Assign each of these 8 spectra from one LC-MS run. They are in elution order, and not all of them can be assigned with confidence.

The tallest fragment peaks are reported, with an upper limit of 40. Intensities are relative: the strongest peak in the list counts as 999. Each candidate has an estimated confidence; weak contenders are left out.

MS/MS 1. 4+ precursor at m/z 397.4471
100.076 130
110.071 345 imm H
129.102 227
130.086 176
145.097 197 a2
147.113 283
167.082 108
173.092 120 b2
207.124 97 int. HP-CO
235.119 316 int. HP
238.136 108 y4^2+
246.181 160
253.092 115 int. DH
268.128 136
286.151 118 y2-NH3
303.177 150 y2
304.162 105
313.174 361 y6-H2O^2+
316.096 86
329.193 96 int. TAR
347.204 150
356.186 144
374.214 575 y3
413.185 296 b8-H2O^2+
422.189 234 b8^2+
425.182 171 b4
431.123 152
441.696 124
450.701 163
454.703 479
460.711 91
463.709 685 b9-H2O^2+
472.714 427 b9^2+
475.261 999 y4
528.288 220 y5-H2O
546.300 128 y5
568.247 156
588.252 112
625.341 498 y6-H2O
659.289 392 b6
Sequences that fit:
  ATDHPHPSTPATARQ (prob. 99%)
Formula: C66H103N23O23 | Precursor mass error: -0.3 ppm | Backbone bonds with an ion: 9 of 14 | Taxon: Homo sapiens | Measured neutral mass: 1585.759 Da | Peptide ends: one end was not made by the enzyme

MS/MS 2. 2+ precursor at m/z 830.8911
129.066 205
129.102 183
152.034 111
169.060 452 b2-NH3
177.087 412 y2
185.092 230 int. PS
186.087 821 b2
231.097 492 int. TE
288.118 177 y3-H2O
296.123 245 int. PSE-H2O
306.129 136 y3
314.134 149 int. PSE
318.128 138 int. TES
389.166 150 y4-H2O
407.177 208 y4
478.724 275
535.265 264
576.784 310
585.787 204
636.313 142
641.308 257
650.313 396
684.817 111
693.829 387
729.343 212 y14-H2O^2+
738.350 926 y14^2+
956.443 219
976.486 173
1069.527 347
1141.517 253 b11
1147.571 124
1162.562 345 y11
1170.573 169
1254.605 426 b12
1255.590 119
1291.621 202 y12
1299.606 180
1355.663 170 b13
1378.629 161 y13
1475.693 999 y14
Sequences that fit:
  GQPSEGESRNVLTESA (prob. 99%)
Formula: C66H109N21O29 | Precursor mass error: -1.4 ppm | Backbone bonds with an ion: 8 of 15 | Taxon: Homo sapiens | Measured neutral mass: 1659.768 Da | Peptide ends: one end was not made by the enzyme

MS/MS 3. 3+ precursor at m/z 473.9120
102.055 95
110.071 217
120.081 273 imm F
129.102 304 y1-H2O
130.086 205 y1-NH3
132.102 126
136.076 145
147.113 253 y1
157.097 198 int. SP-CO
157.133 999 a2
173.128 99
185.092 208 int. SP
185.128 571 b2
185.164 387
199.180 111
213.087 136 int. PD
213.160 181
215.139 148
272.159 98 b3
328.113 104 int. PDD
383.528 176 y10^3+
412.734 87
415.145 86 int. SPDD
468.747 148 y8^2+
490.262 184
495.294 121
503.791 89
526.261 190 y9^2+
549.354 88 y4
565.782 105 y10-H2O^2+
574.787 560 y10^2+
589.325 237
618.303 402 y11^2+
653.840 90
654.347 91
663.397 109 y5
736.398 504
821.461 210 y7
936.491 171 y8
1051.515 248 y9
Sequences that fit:
  ALSPDDGTNFRVK (prob. 99%)
Formula: C61H98N18O21 | Precursor mass error: -0.9 ppm | Backbone bonds with an ion: 8 of 12 | Taxon: Homo sapiens | Measured neutral mass: 1418.714 Da | Peptide ends: one end was not made by the enzyme

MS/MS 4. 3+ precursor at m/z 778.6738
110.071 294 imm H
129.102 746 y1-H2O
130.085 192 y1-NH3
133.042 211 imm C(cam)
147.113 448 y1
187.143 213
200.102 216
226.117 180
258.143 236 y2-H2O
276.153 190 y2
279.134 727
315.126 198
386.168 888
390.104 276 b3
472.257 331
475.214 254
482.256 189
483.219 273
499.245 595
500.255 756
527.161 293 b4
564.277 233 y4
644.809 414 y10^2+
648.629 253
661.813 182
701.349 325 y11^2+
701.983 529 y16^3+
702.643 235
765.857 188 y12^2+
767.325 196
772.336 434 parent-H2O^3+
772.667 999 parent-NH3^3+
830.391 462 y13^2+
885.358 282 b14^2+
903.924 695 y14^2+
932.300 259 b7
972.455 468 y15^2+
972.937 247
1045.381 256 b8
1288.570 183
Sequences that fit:
  NDC(cam)HFEELPC(cam)VRPDC(cam)KEK via the M+1 peak (prob. 90%)
Formula: C96H149N29O33S3 | Backbone bonds with an ion: 10 of 17 | Taxon: Homo sapiens | Measured neutral mass: 2333.000 Da (M+1 peak)

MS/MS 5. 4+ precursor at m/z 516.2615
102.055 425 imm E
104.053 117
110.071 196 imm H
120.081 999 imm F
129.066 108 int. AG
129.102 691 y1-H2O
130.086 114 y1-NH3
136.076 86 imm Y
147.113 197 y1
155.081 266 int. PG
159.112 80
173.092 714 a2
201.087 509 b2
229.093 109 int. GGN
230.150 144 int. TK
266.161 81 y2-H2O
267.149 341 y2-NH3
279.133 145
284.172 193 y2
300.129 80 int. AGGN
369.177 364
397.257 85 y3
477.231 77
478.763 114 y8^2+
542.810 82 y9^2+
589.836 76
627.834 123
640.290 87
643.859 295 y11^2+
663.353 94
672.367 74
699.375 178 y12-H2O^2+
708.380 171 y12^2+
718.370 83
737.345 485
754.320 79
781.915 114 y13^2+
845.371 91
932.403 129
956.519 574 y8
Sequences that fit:
  AEAGGNFETTKPGELYIHK (prob. 99%)
Formula: C92H140N24O30 | Precursor mass error: +0.1 ppm | Backbone bonds with an ion: 9 of 18 | Taxon: Homo sapiens | Measured neutral mass: 2061.017 Da | Peptide ends: one end was not made by the enzyme

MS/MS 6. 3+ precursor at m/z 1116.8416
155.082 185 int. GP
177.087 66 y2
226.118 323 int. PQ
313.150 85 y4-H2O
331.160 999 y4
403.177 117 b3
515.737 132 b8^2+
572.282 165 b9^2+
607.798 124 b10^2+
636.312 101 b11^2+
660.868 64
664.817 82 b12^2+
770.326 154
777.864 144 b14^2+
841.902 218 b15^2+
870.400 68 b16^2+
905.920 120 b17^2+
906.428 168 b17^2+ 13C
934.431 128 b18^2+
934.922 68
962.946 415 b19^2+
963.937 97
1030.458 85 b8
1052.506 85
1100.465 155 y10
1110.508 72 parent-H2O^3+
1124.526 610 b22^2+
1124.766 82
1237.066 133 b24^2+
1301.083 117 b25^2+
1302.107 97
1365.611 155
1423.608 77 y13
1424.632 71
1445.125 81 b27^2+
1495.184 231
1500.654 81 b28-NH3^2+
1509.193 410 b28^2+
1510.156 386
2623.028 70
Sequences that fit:
  RMDEQRVDLAGGPEQGAGGPPEPQQQC(cam)QPGAS via the M+1 peak (prob. 99%)
Formula: C135H215N45O51S2 | Backbone bonds with an ion: 18 of 31 | Taxon: Homo sapiens | Measured neutral mass: 3347.503 Da (M+1 peak)

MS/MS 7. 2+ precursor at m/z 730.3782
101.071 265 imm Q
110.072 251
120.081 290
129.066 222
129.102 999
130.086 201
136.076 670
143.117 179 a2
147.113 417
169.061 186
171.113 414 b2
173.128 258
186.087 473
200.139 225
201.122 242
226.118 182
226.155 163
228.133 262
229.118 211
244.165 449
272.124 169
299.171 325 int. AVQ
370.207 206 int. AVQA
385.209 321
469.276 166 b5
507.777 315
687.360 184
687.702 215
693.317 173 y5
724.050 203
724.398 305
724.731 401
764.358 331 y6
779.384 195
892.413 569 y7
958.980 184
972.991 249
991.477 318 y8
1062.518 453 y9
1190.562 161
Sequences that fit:
  VAVQAVQAMNRIC(cam) (prob. 99%)
Formula: C60H106N20O18S2 | Precursor mass error: -1.2 ppm | Backbone bonds with an ion: 6 of 12 | Taxon: Homo sapiens | Measured neutral mass: 1458.742 Da | Peptide ends: one end was not made by the enzyme

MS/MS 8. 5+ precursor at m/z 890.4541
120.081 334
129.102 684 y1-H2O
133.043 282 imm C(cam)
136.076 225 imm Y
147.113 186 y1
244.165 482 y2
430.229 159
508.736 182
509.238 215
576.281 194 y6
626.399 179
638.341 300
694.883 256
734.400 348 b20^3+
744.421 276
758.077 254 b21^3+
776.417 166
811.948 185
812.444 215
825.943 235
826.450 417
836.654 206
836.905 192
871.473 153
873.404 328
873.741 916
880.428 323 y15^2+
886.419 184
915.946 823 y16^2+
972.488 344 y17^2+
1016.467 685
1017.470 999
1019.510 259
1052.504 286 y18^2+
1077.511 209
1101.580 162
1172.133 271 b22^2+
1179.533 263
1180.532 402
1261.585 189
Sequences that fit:
  SNKPIHTIILNPHVHLVGDDAAC(cam)IAYIRLTQYMDGSGMPK via the M+2 peak (prob. 20%)
  SNKPIHTIILN(deam)PHVHLVGDDAAC(cam)IAYIRLTQYMDGSGMPK via the M+1 peak (prob. 20%)
  SN(deam)KPIHTIILNPHVHLVGDDAAC(cam)IAYIRLTQYMDGSGMPK via the M+1 peak (prob. 15%)
Measured neutral mass: 4447.234 Da (M+2 peak)

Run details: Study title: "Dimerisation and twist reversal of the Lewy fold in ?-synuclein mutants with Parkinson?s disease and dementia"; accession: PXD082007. Sample origin: Homo sapiens. The enzyme used for digestion was trypsin. Peptide fragmentation: HCD.